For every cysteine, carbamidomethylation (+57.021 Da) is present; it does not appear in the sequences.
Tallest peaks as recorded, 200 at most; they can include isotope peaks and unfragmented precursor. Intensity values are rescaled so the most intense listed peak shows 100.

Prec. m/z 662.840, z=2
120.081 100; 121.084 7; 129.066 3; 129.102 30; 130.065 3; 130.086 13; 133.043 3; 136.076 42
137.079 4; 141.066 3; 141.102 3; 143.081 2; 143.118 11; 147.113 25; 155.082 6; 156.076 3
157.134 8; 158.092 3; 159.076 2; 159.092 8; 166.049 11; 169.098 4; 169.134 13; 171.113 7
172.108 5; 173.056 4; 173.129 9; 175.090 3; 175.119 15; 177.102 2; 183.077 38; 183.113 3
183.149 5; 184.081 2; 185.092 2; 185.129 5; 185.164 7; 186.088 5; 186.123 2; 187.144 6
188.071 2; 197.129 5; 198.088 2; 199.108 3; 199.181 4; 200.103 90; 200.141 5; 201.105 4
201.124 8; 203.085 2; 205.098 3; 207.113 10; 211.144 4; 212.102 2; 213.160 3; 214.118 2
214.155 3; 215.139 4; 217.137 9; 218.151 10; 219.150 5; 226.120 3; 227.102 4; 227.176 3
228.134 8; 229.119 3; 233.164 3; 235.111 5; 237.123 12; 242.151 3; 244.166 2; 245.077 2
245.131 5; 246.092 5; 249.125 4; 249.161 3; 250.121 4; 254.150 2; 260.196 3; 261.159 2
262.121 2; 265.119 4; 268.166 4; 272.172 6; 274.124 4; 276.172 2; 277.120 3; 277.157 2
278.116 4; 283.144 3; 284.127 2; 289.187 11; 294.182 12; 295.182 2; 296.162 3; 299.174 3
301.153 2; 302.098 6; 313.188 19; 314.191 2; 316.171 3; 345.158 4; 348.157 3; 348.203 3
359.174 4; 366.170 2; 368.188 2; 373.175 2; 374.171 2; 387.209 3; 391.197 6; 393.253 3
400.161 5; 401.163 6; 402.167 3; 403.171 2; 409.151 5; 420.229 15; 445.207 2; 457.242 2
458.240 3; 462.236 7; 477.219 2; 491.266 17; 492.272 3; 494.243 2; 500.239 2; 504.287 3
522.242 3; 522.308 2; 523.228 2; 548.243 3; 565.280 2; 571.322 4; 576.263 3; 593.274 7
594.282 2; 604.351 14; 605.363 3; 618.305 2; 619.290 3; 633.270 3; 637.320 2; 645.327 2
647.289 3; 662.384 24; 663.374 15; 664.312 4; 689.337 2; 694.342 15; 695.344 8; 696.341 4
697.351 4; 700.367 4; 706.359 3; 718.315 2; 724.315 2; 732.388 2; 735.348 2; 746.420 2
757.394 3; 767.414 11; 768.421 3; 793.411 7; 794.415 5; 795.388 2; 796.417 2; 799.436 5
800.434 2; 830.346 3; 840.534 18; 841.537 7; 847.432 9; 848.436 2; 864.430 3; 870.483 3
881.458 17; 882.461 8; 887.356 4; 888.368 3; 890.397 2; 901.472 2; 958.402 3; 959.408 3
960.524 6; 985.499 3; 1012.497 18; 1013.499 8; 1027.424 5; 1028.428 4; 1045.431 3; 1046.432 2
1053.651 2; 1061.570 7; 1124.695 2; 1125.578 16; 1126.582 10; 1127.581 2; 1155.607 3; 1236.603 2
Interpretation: AQLMNYLAMAAK (confidence 99%)
PTMs: none | Chemical formula: C58H97N15O16S2 | Monoisotopic mass: 1323.6679 Da | Share of listed intensity explained: 39% | Bonds covered: 10 of 11 | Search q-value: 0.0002
Labelled peaks: 200.103: b2; 136.076: Y immonium; 183.077: b2-17; 129.102: y1-18; 147.113: y1; 313.188: b3; 1012.497: y9; 491.266: y5; 881.458: y8; 1125.578: y10; 420.229: y4; 604.351: y6; 130.086: y1-17; 767.414: y7; 289.187: y3; 1126.582: y10 isotope; 218.151: y2; 1013.499: y9 isotope; 201.124: y2-17; 882.461: y8 isotope; 462.236: int. NYLA; 391.197: int. NYL; 200.141: y2-18; 172.108: a2; 274.124: int. AMA; 359.174: int. LMN; 201.105: b2 isotope; 137.079: Y immonium isotope; 345.158: int. AMAA; 522.242: int. LMNY; 768.421: y7 isotope; 492.272: y5 isotope; 387.209: int. LAMA; 296.162: b3-17; 316.171: int. LAM; 864.430: y8-17; 1127.581: y10 2nd isotope; 314.191: b3 isotope; 1236.603: y11-17; 184.081: b2-17 isotope

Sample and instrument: enzyme=trypsin. MS/MS on Q Exactive HF, fragmentation by HCD.